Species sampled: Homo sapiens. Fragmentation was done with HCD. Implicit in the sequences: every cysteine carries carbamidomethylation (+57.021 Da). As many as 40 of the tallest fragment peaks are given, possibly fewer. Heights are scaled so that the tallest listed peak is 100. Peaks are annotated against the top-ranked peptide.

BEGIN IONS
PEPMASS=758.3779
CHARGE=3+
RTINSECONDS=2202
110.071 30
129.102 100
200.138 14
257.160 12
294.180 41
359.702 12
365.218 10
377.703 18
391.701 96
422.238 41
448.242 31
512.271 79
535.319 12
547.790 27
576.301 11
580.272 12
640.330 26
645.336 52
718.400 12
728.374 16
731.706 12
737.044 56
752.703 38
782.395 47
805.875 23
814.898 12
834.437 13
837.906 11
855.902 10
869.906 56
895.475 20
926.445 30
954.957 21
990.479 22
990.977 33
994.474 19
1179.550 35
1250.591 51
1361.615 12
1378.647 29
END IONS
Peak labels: 294.18 y2 +KF; 365.22 y3 +A; 422.24 y4 +G; 535.32 y5 +I; 834.44 y8 +GNQ; 994.47 y9 +C; 1179.55 y11 +GQ; 1250.59 y12 +A; 1378.65 y13 +Q; 814.90 y15 2+ +HI; 645.34 b5; 782.40 b6 +H; 391.70 b6 2+; 895.48 b7 +I; 448.24 b7 2+; 512.27 b8 2+ +Q; 547.79 b9 2+ +A; 576.30 b10 2+ +G; 640.33 b11 2+ +Q; 805.88 b14 2+ +CGN; 869.91 b15 2+ +Q; 926.45 b16 2+ +I; 954.96 b17 2+ +G; 990.48 b18 2+ +A; 1361.62 y13-NH3; 718.40 b6-CH4SO; 737.04 precursor-CH4SO 3+; 752.70 precursor-NH3 3+; 200.14 int AK; 257.16 int GAK; 110.07 immonium H; 990.98 b18 2+ M+1
What it could be:
1. M(+15.99)REIVHIQAGQCGNQIGAKF, probability 0.50
2. M(+15.99)REIVHLQAGQCGNQIGAKF, probability 0.50